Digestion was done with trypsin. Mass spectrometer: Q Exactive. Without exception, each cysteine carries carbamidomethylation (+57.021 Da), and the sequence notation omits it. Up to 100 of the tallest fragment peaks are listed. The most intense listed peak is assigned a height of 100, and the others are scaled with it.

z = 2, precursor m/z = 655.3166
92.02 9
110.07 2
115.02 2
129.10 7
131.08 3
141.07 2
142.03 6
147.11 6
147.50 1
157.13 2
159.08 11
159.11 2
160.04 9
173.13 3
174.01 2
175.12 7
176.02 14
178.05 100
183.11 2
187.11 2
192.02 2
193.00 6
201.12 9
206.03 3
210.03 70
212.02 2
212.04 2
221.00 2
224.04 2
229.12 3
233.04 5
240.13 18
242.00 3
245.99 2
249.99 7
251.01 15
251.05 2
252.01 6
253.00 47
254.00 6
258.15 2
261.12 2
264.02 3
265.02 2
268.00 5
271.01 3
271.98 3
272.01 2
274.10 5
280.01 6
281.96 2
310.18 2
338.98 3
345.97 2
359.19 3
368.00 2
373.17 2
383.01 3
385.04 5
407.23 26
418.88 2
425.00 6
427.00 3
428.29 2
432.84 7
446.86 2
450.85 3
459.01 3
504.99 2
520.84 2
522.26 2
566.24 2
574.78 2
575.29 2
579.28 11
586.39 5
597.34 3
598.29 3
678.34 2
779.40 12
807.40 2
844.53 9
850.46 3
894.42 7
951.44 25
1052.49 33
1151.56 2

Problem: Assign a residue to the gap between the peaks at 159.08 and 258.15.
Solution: Observed difference: 99.07. Matching residue: valine (V). Residue mass: 99.07.

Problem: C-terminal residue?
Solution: K, lysine.

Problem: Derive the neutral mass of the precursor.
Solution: 1308.619 Da, the result of (m/z minus 1.00728) times 2.

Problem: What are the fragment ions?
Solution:
ion	m/z
y1-H2O	129.10
a2	131.08
b2-H2O	141.07
y1	147.11
b2	159.08
b3-H2O	240.13
b3	258.15
int. TGD	274.10
y2	310.18
b4	359.19
int. VTGD	373.17
y3	407.23
y4	522.26
y5	579.28
y6	678.34
y7	779.40
y8	894.42
y9	951.44
y10	1052.49
y11	1151.56

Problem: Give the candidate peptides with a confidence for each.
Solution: ASVTGDTVGDPYK (0.99)